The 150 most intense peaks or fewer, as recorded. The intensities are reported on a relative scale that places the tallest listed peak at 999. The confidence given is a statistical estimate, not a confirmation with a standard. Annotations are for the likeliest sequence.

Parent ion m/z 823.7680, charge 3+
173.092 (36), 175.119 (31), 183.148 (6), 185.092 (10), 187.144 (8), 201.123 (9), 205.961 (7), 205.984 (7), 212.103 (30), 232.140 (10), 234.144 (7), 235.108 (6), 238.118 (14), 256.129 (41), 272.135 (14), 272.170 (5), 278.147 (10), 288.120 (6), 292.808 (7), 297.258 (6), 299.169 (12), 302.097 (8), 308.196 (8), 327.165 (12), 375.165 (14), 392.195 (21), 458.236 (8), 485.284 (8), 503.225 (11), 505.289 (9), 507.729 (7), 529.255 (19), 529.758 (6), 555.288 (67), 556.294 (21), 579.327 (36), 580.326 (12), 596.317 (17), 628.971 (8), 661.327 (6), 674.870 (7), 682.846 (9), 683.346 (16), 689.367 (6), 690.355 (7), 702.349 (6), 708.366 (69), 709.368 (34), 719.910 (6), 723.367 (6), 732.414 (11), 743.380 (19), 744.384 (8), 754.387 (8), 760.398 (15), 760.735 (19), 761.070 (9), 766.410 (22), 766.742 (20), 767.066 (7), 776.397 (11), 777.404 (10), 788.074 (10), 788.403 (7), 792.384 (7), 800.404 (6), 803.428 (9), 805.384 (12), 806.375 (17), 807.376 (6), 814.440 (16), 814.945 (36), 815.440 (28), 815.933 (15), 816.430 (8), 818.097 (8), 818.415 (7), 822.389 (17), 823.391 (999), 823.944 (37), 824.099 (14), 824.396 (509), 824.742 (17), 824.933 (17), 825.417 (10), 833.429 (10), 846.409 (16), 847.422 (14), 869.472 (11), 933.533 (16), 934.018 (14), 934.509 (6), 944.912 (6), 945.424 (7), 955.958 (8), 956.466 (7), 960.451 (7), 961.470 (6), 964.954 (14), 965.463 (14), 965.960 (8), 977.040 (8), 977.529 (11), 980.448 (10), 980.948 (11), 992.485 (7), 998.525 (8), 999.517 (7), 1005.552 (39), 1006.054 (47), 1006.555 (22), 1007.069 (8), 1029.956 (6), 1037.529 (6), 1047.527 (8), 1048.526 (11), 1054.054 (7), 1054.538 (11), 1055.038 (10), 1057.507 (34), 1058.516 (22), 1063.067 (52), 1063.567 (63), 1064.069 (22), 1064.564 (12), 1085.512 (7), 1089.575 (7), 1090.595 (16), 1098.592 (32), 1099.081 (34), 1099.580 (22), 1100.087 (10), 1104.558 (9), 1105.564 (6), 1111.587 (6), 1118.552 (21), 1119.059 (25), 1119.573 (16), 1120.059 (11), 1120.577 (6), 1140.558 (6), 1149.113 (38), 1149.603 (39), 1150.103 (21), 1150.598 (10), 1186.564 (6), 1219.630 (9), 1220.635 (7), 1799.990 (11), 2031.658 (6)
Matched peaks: 234.14: y2+ +SK | 505.29: y5+ +LSA | 732.41: y7+ +NL | 869.47: y8+ +H | 998.53: y9+ +E | 933.53: y17++ | 977.04: y18++ +S | 1005.55: y19++ +G | 1063.07: y20++ +D | 1098.59: y21++ +A | 1149.11: y22++ +T | 766.41: y22+++ | 173.09: b2+ +AT | 1054.05: y20-H2O++ | 1054.54: y20-NH3++ | 1089.58: y21-H2O++ | 256.13: b3-H2O+ | 327.17: b4-H2O+ | 792.38: b16-NH3++ | 818.10: precursor-NH3+++ | 288.12: internal TAD | 766.74: y22+++ isotope | 1006.05: y19++ isotope | 1006.56: y19++ 2nd isotope | 1055.04: y20-NH3++ isotope | 1063.57: y20++ isotope | 1064.07: y20++ 2nd isotope | 1064.56: y20++ 3rd isotope
Top hit: ATTADGSSILDRAVIEHNLLSASK, probability 90%
Theoretical neutral mass: 2468.2871 Da
Error: -2.0 ppm
Species: Homo sapiens
Observed mass: 2468.282 Da
Residues whose order the peaks leave open: A1-T2, S8-I15, N18-L19, L20-A22, S23-K24
Probably mixed in: RDPNLFPFEKEGPHYTPPIPNYQPPEGR/4 at m/z 823.91, with 175.12: y1+ | 232.14: y2+ | 272.14: b2+ | 458.24: y4+ | 555.29: y5+ | 596.32: b5+ | 683.35: y6+ | 743.38: b6+ | 846.41: y7+ | 960.45: y8+ | 1057.51: y9+

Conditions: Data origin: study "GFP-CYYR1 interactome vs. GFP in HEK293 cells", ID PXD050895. The sample was prepared from Homo sapiens. Sample conditions: strain: HEK293; material: cell lysate; extract: GFP-Trap affinity pull-down. Cleavage enzyme: trypsin. The mass spectrometer used was Q Exactive HF-X, with HCD as the fragmentation method.